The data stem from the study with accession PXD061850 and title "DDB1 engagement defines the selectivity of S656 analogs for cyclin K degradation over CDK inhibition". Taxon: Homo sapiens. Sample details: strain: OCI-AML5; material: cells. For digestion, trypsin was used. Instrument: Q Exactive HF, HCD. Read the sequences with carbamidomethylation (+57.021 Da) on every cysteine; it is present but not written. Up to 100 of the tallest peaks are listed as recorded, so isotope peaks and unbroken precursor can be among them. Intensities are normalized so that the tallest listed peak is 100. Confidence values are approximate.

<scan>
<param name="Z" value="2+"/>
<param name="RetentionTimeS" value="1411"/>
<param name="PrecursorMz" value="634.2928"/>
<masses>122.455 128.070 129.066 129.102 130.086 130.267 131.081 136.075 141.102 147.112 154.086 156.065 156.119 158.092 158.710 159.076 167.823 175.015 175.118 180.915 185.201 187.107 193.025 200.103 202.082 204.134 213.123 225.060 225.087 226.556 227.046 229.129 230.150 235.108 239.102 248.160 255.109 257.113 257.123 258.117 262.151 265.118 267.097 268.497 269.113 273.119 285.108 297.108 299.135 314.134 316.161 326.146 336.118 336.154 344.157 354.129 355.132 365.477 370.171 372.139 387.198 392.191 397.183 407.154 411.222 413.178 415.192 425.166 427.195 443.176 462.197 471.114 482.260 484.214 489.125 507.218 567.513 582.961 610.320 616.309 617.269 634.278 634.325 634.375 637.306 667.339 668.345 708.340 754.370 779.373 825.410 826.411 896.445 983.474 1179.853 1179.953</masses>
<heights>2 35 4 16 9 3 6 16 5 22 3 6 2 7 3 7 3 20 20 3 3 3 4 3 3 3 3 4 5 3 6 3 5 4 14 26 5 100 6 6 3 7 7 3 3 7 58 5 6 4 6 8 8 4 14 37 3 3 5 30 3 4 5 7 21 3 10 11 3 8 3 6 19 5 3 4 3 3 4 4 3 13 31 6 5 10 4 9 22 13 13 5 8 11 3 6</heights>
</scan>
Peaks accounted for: y1+ at 147.112, y2+ at 248.160, y3+ at 411.222, y4+ at 482.260, y6+ at 610.320, y7+ at 667.339, y8+ at 754.370, y9+ at 825.410, y10+ at 896.445, y11+ at 983.474, b1+ at 156.065, b2+ at 285.108, b3+ at 372.139, b4+ at 443.176, y1-H2O+ at 129.102, y1-NH3+ at 130.086, y2-H2O+ at 230.150, b2-H2O+ at 267.097, b3-H2O+ at 354.129, b4-H2O+ at 425.166, a1+ at 128.070, a2+ at 257.113, GA internal at 129.066, SA-CO internal at 131.081, SA internal at 159.076, GAA internal at 200.103, SGG internal at 202.082, AY internal at 235.108, GGAA internal at 257.123, YT internal at 265.118, ASGG internal at 273.119, AYT internal at 336.154, immonium Y at 136.075, a2+ 13C at 258.117, b3-H2O+ 13C at 355.132, y7+ 13C at 668.345, y9+ 13C at 826.411
Best candidate: (+26.02)-EESAASGGAAYTK, 0.90
Calculated mass: 1266.5728 Da; Precursor mass error: -1.4 ppm; Bonds covered: 11 of 12; Precursor neutral mass: 1266.571 Da